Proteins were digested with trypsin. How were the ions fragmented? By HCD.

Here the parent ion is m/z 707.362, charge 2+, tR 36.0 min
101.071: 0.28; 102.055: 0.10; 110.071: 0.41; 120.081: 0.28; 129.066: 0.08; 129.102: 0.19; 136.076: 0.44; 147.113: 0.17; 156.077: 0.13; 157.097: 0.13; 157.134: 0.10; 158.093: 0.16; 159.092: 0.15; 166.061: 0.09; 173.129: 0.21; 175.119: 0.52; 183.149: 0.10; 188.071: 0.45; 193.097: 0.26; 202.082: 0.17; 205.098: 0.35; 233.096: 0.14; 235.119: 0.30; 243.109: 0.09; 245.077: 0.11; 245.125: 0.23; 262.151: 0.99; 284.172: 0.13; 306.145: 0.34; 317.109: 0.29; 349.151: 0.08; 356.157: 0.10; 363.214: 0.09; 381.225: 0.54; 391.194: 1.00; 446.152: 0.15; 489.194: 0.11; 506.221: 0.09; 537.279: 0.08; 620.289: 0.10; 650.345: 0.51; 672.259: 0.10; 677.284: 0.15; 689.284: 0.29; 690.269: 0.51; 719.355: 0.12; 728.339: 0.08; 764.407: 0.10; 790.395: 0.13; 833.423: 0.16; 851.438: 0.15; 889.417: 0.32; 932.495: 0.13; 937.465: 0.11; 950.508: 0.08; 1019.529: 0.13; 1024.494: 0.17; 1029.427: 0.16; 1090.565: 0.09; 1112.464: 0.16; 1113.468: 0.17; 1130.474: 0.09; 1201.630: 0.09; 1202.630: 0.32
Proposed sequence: ALQSHLNSVSATW - 95%
Monoisotopic mass: 1412.7048 Da | Matched intensity: 18% | Bonds covered: 6 of 12 | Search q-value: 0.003 | Specificity: one end was not made by the enzyme | Stretches of unproven order: A1-H5, L6-N7, S10-A11
Interpreted peaks:
101.07: imm. Q
110.07: imm. H
157.13: a2
159.09: imm. W
205.10: y1
306.15: y2
537.28: b5
764.41: b7
833.42: b8-H2O
851.44: b8
932.50: b9-H2O
950.51: b9
1019.53: b10-H2O
1090.57: b11-H2O